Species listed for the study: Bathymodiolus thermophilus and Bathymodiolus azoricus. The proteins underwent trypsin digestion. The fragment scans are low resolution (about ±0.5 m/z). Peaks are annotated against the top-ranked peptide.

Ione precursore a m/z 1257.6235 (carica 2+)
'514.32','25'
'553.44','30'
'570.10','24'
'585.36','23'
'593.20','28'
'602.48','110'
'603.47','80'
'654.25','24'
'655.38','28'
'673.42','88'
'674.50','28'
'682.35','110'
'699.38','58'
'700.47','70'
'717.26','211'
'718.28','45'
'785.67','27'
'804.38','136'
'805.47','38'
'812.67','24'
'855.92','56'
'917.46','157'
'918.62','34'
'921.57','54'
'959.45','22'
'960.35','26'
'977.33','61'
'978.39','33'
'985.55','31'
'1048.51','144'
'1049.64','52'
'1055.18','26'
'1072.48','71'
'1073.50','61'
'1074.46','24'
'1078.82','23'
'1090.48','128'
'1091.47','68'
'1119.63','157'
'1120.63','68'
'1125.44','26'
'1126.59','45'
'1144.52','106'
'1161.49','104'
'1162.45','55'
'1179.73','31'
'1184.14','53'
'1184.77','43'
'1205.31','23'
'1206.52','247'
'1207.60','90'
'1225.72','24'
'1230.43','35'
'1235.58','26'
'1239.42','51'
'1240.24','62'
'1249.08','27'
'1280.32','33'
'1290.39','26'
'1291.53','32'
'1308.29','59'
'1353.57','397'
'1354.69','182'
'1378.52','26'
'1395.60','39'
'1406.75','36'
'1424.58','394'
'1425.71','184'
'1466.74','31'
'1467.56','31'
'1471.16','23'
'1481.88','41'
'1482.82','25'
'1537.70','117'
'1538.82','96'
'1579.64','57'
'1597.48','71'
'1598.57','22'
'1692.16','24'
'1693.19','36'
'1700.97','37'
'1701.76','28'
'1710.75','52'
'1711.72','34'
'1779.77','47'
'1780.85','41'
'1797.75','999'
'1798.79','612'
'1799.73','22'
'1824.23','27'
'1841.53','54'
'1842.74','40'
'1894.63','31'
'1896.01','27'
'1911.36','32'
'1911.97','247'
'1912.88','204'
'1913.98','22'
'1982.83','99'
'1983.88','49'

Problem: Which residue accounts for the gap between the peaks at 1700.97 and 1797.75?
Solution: That is a gap of 96.78, so it matches proline (P) (residue mass 97.05).

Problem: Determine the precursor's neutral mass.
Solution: 2513.232 Da, calculated as (m/z − 1.00728) × 2.

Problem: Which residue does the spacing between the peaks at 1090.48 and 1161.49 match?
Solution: They sit 71.01 apart, and that matches alanine (A) (residue mass 71.04).

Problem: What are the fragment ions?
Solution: 602.48 (y6), 673.42 (y7 +A), 804.38 (y8 +M), 917.46 (y9 +L), 1048.51 (y10 +M), 1119.63 (y11 +A), 1206.52 (y12 +S), 1353.57 (y13 +F), 1424.58 (y14 +A), 1537.70 (y15 +L), 1700.97 (y16 +Y), 1797.75 (y17 +P), 1911.97 (y18 +N), 1982.83 (y19 +A), 717.26 (b7), 977.33 (b9 +PY), 1090.48 (b10 +L), 1161.49 (b11 +A), 1395.60 (b13 +FS), 1466.74 (b14 +A), 1710.75 (b16 +ML), 655.38 (y7-18), 1406.75 (y14-18), 514.32 (b5-18), 699.38 (b7-18), 959.45 (b9-18), 960.35 (b9-17), 1072.48 (b10-18), 1144.52 (b11-17), 1291.53 (b12-17), 1378.52 (b13-17), 1579.64 (b15-18), 674.50 (y7 13C), 718.28 (b7 13C), 805.47 (y8 13C), 918.62 (y9 13C), 978.39 (b9 13C), 1049.64 (y10 13C), 1091.47 (b10 13C), 1120.63 (y11 13C), 1162.45 (b11 13C), 1207.60 (y12 13C), 1354.69 (y13 13C), 1425.71 (y14 13C), 1467.56 (b14 13C), 1538.82 (y15 13C), 1711.72 (b16 13C), 1798.79 (y17 13C), 1983.88 (y19 13C)

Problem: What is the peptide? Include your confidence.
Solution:
1. FPDATANPYLAFSAMLMAGLDGIK (high, 99%)

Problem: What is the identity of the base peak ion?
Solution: Ion: y17. m/z: 1797.75. Corresponds to the last 17 residues (PYLAFSAMLMAGLDGIK), charge 1+.

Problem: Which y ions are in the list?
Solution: y6, y7, y8, y9, y10, y11, y12, y13, y14, y15, y16, y17, y18 and y19.